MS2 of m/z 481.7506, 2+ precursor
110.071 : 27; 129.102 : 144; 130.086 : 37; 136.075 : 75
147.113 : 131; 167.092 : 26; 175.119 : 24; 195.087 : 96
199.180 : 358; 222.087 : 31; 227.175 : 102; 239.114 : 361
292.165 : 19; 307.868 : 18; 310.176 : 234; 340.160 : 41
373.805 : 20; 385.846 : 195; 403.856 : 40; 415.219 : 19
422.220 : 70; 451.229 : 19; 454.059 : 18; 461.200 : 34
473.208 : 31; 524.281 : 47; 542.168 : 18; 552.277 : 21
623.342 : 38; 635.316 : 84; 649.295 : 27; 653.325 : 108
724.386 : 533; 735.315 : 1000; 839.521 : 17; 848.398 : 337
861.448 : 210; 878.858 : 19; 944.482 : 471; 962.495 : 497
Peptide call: THTALEYK
Probability correct: 99%
Not ruled out: none
Modified residues: none
Chemical formula: C43H67N11O14
Mass error: -0.3 ppm
Explained intensity: 48%
Bond coverage: 6 of 7
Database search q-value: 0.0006
Measured neutral mass: 961.487 Da
Assigned peaks: 110.071 = Imm-H | 129.102 = y1-18 | 130.086 = y1-17 | 136.075 = Imm-Y | 147.113 = y1 | 239.114 = b2 | 292.165 = y2-18 | 310.176 = y2 | 340.160 = b3 | 415.219 = internal TALE | 422.220 = y7-18(2+) | 524.281 = b5 | 623.342 = y5 | 635.316 = b6-18 | 653.325 = b6 | 724.386 = y6 | 861.448 = y7 | 962.495 = p

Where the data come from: For digestion, trypsin was used. Acquired on Orbitrap Fusion Lumos. Multiply charged fragments may be listed at their singly charged m/z, since the data were charge-deconvoluted.